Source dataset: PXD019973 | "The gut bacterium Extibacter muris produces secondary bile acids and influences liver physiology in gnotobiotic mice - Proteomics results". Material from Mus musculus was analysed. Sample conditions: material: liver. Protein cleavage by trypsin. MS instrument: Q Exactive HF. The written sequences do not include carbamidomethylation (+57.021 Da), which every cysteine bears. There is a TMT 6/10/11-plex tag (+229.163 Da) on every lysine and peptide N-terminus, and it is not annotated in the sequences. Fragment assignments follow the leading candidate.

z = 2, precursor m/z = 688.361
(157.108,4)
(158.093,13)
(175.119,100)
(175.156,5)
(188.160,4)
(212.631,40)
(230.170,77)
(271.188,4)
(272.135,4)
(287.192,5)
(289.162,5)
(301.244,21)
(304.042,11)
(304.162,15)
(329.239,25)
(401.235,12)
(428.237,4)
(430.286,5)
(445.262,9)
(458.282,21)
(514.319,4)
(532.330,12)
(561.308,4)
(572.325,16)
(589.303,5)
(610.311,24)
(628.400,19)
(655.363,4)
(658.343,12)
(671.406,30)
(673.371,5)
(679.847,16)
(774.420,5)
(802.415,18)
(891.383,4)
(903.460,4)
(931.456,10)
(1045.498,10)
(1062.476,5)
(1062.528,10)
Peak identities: {"175.119": "y(1)", "445.262": "y(3)", "329.239": "b(1)", "458.282": "b(2)", "572.325": "b(3)", "673.371": "b(4)", "802.415": "b(5)", "931.456": "b(6)", "1045.498": "b(7)", "157.108": "y(1)-H2O", "158.093": "y(1)-NH3", "428.237": "y(3)-NH3", "655.363": "b(4)-H2O", "301.244": "a(1)", "430.286": "a(2)", "774.420": "a(5)", "903.460": "a(6)", "679.847": "precursor-NH3++", "230.170": "whole tag"}
Top hit: VENTEENRR 0.99
Molecular formula: C52[13C]4H95N18[15N]O21; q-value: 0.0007; Measured neutral mass: 1374.707 Da; Residues whose order the peaks leave open: none